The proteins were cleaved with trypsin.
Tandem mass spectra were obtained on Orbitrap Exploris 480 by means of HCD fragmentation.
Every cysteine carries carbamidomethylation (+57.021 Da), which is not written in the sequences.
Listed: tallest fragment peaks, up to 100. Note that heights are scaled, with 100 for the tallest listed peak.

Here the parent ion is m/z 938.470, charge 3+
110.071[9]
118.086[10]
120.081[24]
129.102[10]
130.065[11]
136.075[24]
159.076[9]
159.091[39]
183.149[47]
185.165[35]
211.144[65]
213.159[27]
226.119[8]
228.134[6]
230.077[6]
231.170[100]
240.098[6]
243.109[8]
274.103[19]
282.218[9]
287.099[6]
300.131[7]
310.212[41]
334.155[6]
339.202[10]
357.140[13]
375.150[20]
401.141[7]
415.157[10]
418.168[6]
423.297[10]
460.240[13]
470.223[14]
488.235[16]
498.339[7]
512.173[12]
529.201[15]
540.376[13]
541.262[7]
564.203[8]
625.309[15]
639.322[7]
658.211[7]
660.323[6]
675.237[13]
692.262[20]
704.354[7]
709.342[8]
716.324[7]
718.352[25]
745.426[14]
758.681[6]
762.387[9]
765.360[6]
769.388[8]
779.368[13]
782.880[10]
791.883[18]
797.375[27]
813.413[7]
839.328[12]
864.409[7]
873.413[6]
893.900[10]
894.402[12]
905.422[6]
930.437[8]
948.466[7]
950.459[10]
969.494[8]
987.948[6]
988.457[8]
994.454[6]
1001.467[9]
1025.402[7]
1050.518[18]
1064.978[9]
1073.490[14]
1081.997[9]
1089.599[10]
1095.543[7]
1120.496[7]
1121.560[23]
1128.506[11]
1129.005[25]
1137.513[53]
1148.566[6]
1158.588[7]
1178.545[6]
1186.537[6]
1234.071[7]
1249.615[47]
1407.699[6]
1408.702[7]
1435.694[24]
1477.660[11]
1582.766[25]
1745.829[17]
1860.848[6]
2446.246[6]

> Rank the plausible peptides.
#1 TGDTIATHPGVAQWFYNDGNQPLVIV: 99%

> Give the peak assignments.
110.071 = H immonium, 118.086 = y1, 120.081 = F immonium, 136.075 = Y immonium, 159.076 = b2, 159.091 = W immonium, 183.149 = internal-PL-28, 211.144 = internal-PL, 213.159 = y2-18, 226.119 = internal-QP, 228.134 = internal-GVA, 230.077 = internal-ND, 231.170 = y2, 243.109 = internal-NQ, 274.103 = b3, 287.099 = internal-NDG, 300.131 = internal-GNQ, 310.212 = internal-PLV, 334.155 = internal-WF, 339.202 = internal-QPL, 357.140 = b4-18, 375.150 = b4, 401.141 = internal-NDGN, 415.157 = internal-DGNQ, 423.297 = internal-PLVI, 460.240 = a5, 470.223 = b5-18, 488.235 = b5, 540.376 = y5, 541.262 = b6-18, 625.309 = b13^2, 639.322 = internal-PGVAQW, 660.323 = b7, 709.342 = b14-18^2, 718.352 = b14^2, 769.388 = a8, 779.368 = b8-18, 782.880 = b15-18^2, 791.883 = b15^2, 797.375 = b8, 864.409 = b16-18^2, 873.413 = b16^2, 930.437 = b17^2, 987.948 = b18^2, 988.457 = b18^2 M+1, 1050.518 = b11, 1064.978 = b20-17^2, 1073.490 = b20^2, 1121.560 = b12, 1128.506 = b21-18^2, 1129.005 = b21-17^2, 1137.513 = b21^2, 1234.071 = b23-17^2, 1249.615 = b13, 1407.699 = a14, 1408.702 = a14 M+1, 1435.694 = b14, 1582.766 = b15, 1745.829 = b16

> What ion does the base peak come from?
m/z 231.170 represents y2, namely the last 2 residues (IV), charge 1+.